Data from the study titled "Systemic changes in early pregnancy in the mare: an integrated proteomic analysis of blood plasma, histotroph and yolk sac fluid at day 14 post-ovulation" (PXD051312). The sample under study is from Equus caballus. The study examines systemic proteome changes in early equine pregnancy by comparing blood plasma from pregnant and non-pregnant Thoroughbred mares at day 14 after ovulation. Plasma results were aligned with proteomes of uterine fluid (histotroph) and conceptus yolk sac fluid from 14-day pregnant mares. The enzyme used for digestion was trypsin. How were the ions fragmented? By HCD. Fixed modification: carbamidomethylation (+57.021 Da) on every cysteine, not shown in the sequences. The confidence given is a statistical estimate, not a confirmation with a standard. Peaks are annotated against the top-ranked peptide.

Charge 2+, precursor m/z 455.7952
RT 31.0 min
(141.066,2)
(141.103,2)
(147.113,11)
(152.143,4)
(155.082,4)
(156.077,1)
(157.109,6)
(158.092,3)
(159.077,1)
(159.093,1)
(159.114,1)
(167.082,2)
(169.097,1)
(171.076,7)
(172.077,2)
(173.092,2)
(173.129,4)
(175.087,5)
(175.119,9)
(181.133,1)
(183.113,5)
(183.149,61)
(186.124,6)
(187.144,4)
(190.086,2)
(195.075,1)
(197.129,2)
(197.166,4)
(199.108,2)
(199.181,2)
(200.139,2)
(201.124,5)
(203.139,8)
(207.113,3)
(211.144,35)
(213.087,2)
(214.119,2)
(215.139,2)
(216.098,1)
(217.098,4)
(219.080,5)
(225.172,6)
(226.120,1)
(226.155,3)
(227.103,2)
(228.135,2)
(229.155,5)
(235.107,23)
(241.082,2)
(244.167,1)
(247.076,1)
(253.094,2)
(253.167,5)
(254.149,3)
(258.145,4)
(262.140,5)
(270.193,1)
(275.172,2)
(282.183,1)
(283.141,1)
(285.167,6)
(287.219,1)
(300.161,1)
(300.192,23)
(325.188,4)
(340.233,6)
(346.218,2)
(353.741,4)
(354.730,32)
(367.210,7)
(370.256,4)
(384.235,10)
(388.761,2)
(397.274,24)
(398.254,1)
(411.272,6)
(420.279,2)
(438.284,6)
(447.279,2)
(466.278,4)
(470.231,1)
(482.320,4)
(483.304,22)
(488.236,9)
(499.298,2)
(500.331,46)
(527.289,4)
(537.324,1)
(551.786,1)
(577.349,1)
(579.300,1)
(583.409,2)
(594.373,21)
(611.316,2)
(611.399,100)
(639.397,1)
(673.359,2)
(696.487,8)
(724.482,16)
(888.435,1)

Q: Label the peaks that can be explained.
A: 203.139: y2; 300.192: y3; 270.193: b2; 384.235: b3; 483.304: b4; 611.399: b5; 354.730: b6 2+; 411.272: b7 2+; 282.183: y3-H2O; 253.167: b2-NH3; 367.210: b3-NH3; 466.278: b4-NH3; 594.373: b5-NH3; 346.218: b6-NH3 2+; 447.279: precursor-NH3 2+

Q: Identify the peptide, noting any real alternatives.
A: RLNVKPLA (very high, 99%)

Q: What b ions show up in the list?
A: b2, b3, b4, b5, b6 and b7.